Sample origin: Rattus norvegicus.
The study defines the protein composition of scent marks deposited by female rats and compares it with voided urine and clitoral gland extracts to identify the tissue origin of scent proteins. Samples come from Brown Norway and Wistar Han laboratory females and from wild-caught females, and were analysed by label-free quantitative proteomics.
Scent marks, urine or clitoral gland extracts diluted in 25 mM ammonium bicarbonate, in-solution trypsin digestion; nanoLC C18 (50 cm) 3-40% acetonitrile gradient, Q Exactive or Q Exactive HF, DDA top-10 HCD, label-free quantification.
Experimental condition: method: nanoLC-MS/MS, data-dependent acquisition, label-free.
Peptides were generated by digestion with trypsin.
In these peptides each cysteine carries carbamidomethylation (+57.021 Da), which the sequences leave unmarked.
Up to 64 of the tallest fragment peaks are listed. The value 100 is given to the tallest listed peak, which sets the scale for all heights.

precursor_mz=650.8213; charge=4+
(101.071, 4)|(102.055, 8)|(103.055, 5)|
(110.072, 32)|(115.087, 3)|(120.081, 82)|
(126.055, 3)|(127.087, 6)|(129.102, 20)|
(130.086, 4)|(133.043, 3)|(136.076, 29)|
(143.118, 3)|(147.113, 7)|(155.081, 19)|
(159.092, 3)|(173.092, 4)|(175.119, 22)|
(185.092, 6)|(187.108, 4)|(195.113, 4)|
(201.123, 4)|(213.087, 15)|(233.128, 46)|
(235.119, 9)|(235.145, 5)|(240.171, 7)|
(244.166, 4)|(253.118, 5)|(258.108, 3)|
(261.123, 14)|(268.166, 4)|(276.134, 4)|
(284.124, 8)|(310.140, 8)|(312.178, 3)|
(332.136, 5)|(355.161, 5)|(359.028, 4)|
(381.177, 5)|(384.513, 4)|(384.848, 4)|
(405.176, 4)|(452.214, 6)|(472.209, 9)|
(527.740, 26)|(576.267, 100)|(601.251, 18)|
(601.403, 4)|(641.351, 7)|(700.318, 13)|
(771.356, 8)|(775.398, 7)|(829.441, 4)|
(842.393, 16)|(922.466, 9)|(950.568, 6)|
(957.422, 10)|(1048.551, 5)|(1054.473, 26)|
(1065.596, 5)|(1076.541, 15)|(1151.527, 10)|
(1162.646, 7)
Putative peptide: KLFQEEFPGIPYPPDAAVECHR (firm)
Formula: C119H174N30O34S
Calculated mass: 2599.2529 Da
Intensity explained: 82%
Cleavages seen: 13 of 21
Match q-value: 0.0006
Protein: Hemopexin (Hpx, P20059)
Location: 129-150
Termini: one end was not made by the enzyme
Order not shown by the fragments: K1-E6, P8-G9, I10-Y12
Labelled peaks:
m/z 101.071: immonium Q
m/z 102.055: immonium E
m/z 110.072: immonium H
m/z 120.081: immonium F
m/z 127.087: PG-CO internal
m/z 133.043: immonium C(cam)
m/z 136.076: immonium Y
m/z 155.081: PG internal
m/z 175.119: y1
m/z 185.092: PD-CO internal
m/z 195.113: PP internal
m/z 213.087: PD internal
m/z 233.128: PY-CO internal
m/z 258.108: QE internal
m/z 261.123: PY internal
m/z 268.166: PGI internal
m/z 276.134: FQ internal
m/z 284.124: PDA internal
m/z 310.140: PPD internal
m/z 312.178: y2
m/z 355.161: PDAA internal
m/z 381.177: PPDA internal
m/z 384.513: y10+++
m/z 384.848: y10+++ iso1
m/z 405.176: FQE internal
m/z 452.214: PPDAA internal
m/z 472.209: y3
m/z 527.740: y9++
m/z 576.267: y10++
m/z 601.251: y4
m/z 700.318: y5
m/z 771.356: y6
m/z 775.398: b6
m/z 842.393: y7
m/z 922.466: b7
m/z 957.422: y8
m/z 1048.551: a9
m/z 1054.473: y9
m/z 1076.541: b9
m/z 1151.527: y10